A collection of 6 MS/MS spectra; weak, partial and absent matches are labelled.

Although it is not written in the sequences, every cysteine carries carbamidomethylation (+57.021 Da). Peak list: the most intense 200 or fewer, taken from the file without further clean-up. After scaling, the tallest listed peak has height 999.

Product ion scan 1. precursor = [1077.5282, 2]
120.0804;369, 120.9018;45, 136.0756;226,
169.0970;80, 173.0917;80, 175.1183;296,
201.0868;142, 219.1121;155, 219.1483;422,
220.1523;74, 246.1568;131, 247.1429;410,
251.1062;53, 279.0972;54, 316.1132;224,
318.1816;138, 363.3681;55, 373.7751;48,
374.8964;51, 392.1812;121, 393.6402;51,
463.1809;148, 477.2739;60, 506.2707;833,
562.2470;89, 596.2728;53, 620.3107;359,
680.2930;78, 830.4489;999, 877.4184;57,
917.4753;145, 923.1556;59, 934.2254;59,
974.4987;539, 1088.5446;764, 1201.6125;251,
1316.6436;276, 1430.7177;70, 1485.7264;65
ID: VFAEDYLDINGSPINP(ox)FAR
Estimated confidence: likely, 75%
Alternative assignments: anything else, long shot, 25%
Observed mass: 2153.042 Da
Peak labels: imm F 120.0804, imm Y 136.0756, int. AE-CO 173.0917, y1 175.1183, int. AE 201.0868, int. FA 219.1121, a2 219.1483, a2 isotope 220.1523, y2 246.1568, b2 247.1429, int. DY 279.0972, int. AED 316.1132, b3 318.1816, int. DYL 392.1812, int. FAED 463.1809, y4 506.2707, b5 562.2470, y5 620.3107, y7 830.4489, y8 917.4753, y9 974.4987, y10 1088.5446, y11 1201.6125, y12 1316.6436

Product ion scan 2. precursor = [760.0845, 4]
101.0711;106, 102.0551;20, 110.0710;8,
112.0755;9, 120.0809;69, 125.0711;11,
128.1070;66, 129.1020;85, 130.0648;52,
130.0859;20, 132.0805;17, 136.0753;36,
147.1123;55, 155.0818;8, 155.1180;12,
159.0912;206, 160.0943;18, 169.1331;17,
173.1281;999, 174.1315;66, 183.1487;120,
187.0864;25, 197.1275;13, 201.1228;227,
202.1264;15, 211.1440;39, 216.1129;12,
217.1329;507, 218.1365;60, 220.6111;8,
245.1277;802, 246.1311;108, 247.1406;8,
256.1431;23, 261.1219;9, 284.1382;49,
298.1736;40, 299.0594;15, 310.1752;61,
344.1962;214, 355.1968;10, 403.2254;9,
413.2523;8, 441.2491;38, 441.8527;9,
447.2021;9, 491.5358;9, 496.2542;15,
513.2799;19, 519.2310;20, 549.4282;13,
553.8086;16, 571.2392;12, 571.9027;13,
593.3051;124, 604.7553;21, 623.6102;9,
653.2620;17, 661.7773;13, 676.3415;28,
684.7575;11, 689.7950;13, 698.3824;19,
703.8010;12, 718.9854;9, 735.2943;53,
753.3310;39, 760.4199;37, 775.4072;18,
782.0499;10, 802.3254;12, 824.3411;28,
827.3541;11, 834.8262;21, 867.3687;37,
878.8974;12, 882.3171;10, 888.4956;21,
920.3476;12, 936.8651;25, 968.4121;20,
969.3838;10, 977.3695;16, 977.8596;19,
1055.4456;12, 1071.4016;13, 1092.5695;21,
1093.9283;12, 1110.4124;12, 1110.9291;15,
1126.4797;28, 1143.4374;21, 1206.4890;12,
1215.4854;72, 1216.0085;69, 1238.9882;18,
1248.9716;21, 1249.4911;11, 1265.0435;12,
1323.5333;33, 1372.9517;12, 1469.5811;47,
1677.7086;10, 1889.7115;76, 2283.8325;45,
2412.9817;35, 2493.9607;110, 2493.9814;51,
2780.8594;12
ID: TVPFVPISGWNGDNM(ox)IEASTNCPWYK plus a calcium ion in place of two protons (+37.947 Da), site not determined
Estimated confidence: very likely, 90%
Alternative assignments: nothing close
Observed mass: 3036.309 Da
Peak labels: imm F 120.0809, y1-H2O 129.1020, y1-NH3 130.0859, imm Y 136.0753, y1 147.1123, imm W 159.0912, imm W isotope 160.0943, a2 173.1281, a2 isotope 174.1315, b2 201.1228, b2 isotope 202.1264, b3 298.1736, y2 310.1752, int. VPF 344.1962, int. PISG 355.1968, int. PFVP 441.2491, int. PWY 447.2021, y3 496.2542, y8-H2O++ 519.2310, y4 593.3051, y11++ 703.8010, y5 753.3310, y6 867.3687, y15++ 920.3476, y7 968.4121, y16++ 977.3695, y8 1055.4456, y9 1126.4797, y21-NH3++ 1238.9882, y19 2283.8325, y21 2493.9814

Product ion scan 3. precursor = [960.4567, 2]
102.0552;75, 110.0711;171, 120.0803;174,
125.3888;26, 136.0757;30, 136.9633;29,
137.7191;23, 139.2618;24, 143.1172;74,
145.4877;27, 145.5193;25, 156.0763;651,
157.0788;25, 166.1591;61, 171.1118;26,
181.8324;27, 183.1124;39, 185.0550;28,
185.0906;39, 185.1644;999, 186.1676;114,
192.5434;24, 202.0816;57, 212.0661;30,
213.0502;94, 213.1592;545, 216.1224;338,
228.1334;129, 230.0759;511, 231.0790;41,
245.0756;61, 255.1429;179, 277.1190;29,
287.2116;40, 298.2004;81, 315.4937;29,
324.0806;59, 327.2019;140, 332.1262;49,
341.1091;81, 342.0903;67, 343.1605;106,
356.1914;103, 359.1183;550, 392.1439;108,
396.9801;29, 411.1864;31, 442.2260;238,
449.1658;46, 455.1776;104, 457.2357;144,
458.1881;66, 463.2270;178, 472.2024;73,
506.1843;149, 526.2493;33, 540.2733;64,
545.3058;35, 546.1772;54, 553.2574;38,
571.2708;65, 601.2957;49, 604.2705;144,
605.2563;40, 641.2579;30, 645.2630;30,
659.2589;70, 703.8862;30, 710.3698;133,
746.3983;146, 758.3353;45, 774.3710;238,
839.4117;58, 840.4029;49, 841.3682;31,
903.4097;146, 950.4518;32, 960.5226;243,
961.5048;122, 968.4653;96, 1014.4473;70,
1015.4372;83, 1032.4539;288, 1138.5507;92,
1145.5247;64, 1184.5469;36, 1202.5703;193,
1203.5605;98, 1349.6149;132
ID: VINDEFGIEEGLM(ox)TTVH
Estimated confidence: near certain, 99%
Alternative assignments: nothing close
Chemical formula: C83H130N20O30S
Backbone bonds with an ion: 14 of 16
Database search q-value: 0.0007
Protein match: Glyceraldehyde-3-phosphate dehydrogenase (DASC09_001690, A0AAV5QDP2)
Observed mass: 1918.899 Da
Specificity: one end was not made by the enzyme
Peak labels: imm E 102.0552, imm H 110.0711, imm F 120.0803, int. GI-CO 143.1172, y1 156.0763, y1 isotope 157.0788, int. GI 171.1118, a2 185.1644, a2 isotope 186.1676, int. ND-CO 202.0816, b2 213.1592, int. IN 228.1334, int. ND 230.0759, int. ND isotope 231.0790, int. DE 245.0756, y2 255.1429, b3 327.2019, int. NDE-H2O 341.1091, int. IND 343.1605, y3 356.1914, int. NDE 359.1183, int. DEF 392.1439, b4 442.2260, int. DEFG 449.1658, y4 457.2357, int. INDE 472.2024, int. NDEF 506.1843, y5-CH4SO 540.2733, b5-H2O 553.2574, b5 571.2708, y5 604.2705, b7-NH3 758.3353, y7 774.3710, y8 903.4097, y9-CH4SO 968.4653, y9-H2O 1014.4473, y9 1032.4539, y10 1145.5247, y11-H2O 1184.5469, y11 1202.5703, y12 1349.6149

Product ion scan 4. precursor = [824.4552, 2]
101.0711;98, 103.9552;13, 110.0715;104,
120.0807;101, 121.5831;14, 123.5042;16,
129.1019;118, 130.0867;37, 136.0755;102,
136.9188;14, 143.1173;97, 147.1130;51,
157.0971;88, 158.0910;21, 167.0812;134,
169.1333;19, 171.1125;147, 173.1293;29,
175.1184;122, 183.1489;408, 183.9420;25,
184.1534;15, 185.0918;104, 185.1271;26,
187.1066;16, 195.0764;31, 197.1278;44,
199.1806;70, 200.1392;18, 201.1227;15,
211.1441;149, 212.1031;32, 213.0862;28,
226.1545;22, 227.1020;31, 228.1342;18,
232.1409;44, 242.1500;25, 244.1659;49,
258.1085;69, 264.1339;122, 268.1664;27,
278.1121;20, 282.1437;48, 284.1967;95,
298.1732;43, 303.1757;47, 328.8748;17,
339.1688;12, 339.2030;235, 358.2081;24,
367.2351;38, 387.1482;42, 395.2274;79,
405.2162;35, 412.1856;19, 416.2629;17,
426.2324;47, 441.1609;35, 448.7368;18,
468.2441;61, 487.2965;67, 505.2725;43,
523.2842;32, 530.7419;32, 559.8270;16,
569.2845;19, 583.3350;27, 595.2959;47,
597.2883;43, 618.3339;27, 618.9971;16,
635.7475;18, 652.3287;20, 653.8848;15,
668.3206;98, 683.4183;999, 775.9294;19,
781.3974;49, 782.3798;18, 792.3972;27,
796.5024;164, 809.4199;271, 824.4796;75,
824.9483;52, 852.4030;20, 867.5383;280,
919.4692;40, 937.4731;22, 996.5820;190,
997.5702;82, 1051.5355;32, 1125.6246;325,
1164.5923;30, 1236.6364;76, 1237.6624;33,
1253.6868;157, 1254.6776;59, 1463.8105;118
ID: PSPIQEEAIPVALAGR
Estimated confidence: near certain, 99%
Alternative assignments: nothing close
Chemical formula: C73H122N20O23
Backbone bonds with an ion: 14 of 15
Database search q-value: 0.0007
Protein match: ATP-dependent RNA helicase DHH1 (DASC09_008860, A0AAV5QFQ7)
Observed mass: 1646.896 Da
Peak labels: imm Q 101.0711, int. VA-CO 143.1173, a2 157.0971, y1-NH3 158.0910, b2-H2O 167.0812, int. PV-CO 169.1333, int. VA 171.1125, y1 175.1184, int. PI-CO 183.1489, int. PI-CO isotope 184.1534, b2 185.0918, int. AI 185.1271, int. PV 197.1278, int. PI 211.1441, y2 232.1409, int. IQ 242.1500, int. QE 258.1085, b3-H2O 264.1339, int. PVA 268.1664, b3 282.1437, int. VAL 284.1967, int. SPI 298.1732, y3 303.1757, int. PIQ 339.2030, a4 367.2351, int. QEE 387.1482, b4 395.2274, y4 416.2629, int. SPIQ 426.2324, int. PIQE 468.2441, y5 487.2965, b5-H2O 505.2725, b5 523.2842, int. PIQEE 597.2883, y12-H2O++ 618.3339, b6 652.3287, int. PIQEEA 668.3206, y7 683.4183, y15++ 775.9294, y8 796.5024, b8 852.4030, y9 867.5383, y10 996.5820, y11 1125.6246, y12 1253.6868, y14 1463.8105

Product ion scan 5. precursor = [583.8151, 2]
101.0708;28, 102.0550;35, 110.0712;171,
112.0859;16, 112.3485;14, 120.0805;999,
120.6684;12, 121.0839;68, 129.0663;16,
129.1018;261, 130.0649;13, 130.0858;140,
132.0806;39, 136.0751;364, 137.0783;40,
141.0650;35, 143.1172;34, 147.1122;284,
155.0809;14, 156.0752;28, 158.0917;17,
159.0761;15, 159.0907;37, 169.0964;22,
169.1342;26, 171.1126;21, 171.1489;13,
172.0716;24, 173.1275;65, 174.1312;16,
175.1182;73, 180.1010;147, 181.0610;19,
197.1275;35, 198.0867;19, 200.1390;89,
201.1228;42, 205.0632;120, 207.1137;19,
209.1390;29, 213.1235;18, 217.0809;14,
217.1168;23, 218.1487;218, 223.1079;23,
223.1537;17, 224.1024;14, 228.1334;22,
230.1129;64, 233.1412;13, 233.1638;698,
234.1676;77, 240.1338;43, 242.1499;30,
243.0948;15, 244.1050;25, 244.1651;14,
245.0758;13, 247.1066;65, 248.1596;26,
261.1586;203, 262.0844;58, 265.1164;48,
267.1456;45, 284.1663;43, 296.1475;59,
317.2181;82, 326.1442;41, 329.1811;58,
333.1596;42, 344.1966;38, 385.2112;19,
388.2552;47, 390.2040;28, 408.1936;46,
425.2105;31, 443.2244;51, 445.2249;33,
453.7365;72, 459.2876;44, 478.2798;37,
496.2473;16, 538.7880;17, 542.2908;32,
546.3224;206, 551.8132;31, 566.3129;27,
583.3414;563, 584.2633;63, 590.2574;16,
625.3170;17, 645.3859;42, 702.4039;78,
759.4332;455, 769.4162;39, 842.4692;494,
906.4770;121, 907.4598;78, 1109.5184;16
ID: FLM(ox)GGVSAAVAK
Estimated confidence: near certain, 99%
Alternative assignments: nothing close
Chemical formula: C52H87N13O15S
Backbone bonds with an ion: 10 of 11
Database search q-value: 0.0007
Protein match: ADP/ATP translocase (DASC09_022960, A0AAV5QJW1)
Observed mass: 1165.616 Da
Specificity: one end was not made by the enzyme
Peak labels: imm F 120.0805, imm F isotope 121.0839, y1-H2O 129.1018, y1-NH3 130.0858, int. SA-H2O 141.0650, int. AV-CO 143.1172, y1 147.1122, int. SA 159.0761, int. AV 171.1126, y2-H2O 200.1390, y2-NH3 201.1228, int. M(ox)G 205.0632, y2 218.1487, int. SAA 230.1129, a2 233.1638, a2 isotope 234.1676, int. AAV 242.1499, b2 261.1586, int. M(ox)GG 262.0844, y3 317.2181, int. VSAA 329.1811, b3-CH4SO 344.1966, y4 388.2552, b3 408.1936, y10-NH3++ 445.2249, y10++ 453.7365, y5 459.2876, y6 546.3224, prec-CH4SO++ 551.8132, y7 645.3859, y8 702.4039, y9 759.4332, y10-CH4SO 842.4692, y10 906.4770

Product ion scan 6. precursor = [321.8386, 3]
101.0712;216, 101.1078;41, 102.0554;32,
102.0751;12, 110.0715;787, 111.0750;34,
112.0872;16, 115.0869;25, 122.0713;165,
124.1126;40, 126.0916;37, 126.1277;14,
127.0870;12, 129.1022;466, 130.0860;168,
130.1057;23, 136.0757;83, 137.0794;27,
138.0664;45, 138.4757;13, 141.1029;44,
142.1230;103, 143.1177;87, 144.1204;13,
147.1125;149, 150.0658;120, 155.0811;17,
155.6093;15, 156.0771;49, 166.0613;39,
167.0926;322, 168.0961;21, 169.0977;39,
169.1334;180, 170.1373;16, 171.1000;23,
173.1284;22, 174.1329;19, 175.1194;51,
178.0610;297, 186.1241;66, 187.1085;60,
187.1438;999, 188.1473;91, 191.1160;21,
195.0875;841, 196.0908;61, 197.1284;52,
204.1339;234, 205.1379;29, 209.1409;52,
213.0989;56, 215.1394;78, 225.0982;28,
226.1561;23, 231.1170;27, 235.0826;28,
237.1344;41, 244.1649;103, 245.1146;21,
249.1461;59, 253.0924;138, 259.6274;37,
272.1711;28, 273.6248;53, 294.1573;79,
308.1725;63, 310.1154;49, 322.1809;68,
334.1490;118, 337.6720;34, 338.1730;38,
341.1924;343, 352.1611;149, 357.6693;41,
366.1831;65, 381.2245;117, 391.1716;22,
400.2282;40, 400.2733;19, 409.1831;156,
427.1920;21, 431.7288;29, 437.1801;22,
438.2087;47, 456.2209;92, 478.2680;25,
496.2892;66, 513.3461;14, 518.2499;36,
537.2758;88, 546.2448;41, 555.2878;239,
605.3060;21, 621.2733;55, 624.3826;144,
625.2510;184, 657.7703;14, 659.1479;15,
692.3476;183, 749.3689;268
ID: TIGHVDHGK
Estimated confidence: near certain, 99%
Alternative assignments: nothing close
Chemical formula: C41H66N14O13
Backbone bonds with an ion: 8 of 8
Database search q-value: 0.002
Protein match: Elongation factor Tu (DASC09_044980, A0AAV5QQH5)
Observed mass: 962.494 Da
Specificity: one end was not made by the enzyme
Peak labels: imm K 101.1078, imm H 110.0715, imm H isotope 111.0750, y1-H2O 129.1022, y1-NH3 130.0860, y1-H2O isotope 130.1057, y1 147.1125, int. GH-CO 167.0926, int. GH-CO isotope 168.0961, y3++ 171.1000, y2-H2O 186.1241, y2-NH3 187.1085, a2 187.1438, a2 isotope 188.1473, int. GH 195.0875, int. GH isotope 196.0908, b2-H2O 197.1284, y2 204.1339, y2 isotope 205.1379, int. HV-CO 209.1409, b2 215.1394, int. DH-CO 225.0982, int. HV 237.1344, a3 244.1649, int. DH 253.0924, int. GHV 294.1573, int. IGH 308.1725, int. DHG 310.1154, y6-H2O++ 337.6720, y3 341.1924, int. HVD 352.1611, y7-H2O++ 366.1831, int. GHVD 409.1831, y8++ 431.7288, y4-H2O 438.2087, y4 456.2209, y5-H2O 537.2758, y5 555.2878, b6-H2O 605.3060, y6 692.3476, y7 749.3689

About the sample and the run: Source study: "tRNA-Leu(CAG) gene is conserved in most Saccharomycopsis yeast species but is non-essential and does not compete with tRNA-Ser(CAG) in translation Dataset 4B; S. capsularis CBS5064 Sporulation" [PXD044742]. This sample is of Saccharomycopsis capsularis origin. Cells scraped from sporulation plates; PreOmics iST lysis, reduction, alkylation, LysC/trypsin digestion, with or without iST fractionation; C18 nanoLC (60 or 180 min) on Q Exactive, data-dependent top-12 HCD. Digestion: trypsin. Which instrument? Q Exactive. Multiply charged fragments may be listed at their singly charged m/z, since the data were charge-deconvoluted.